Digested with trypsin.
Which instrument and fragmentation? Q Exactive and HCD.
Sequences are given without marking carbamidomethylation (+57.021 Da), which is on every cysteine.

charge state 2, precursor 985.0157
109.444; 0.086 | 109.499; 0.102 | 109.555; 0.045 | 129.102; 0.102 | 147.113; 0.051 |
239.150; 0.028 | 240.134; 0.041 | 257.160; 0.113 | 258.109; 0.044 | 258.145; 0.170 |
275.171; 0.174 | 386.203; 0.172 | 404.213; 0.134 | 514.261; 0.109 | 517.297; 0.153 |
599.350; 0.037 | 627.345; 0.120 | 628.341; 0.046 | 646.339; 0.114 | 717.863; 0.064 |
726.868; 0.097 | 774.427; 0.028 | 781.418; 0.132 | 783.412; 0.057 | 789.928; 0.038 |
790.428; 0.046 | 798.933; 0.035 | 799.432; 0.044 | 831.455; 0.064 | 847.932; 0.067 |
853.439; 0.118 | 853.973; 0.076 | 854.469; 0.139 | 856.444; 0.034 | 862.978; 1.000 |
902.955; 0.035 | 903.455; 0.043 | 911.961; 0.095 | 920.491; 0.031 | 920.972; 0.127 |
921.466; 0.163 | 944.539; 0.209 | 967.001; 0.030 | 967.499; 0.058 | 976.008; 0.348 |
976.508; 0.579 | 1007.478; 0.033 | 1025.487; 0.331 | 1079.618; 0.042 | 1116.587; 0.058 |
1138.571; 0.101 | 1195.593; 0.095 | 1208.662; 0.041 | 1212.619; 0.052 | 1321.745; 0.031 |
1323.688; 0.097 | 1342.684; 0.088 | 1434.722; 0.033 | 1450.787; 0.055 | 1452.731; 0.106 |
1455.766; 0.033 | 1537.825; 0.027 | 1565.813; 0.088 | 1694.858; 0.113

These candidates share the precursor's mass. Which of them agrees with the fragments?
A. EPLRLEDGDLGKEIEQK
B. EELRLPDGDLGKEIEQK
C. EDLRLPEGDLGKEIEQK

EDLRLPEGDLGKEIEQK, listed as C.

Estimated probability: 0.99
Ion assignments: 129.10 [y1-H2O], 147.11 [y1], 257.16 [y2-H2O], 258.11 [internal EQ], 258.15 [y2-NH3], 275.17 [y2], 386.20 [y3-H2O], 404.21 [y3], 514.26 [b4], 517.30 [y4], 599.35 [a5], 627.35 [b5], 646.34 [y5], 717.86 [b13-H2O²⁺], 726.87 [b13²⁺], 774.43 [y6], 783.41 [b14²⁺], 831.46 [y7], 847.93 [b15²⁺], 853.44 [b7], 853.97 [y15-H2O²⁺], 854.47 [y15-NH3²⁺], 862.98 [y15²⁺], 902.96 [b16-H2O²⁺], 903.46 [b16-NH3²⁺], 911.96 [b16²⁺], 920.49 [y16²⁺], 944.54 [y8], 976.01 [parent-H2O²⁺], 976.51 [parent-NH3²⁺], 1007.48 [b9-H2O], 1025.49 [b9], 1116.59 [y10], 1138.57 [b10], 1195.59 [b11], 1323.69 [b12], 1342.68 [y12], 1434.72 [b13-H2O], 1452.73 [b13], 1455.77 [y13], 1537.83 [a14], 1565.81 [b14], 1694.86 [b15]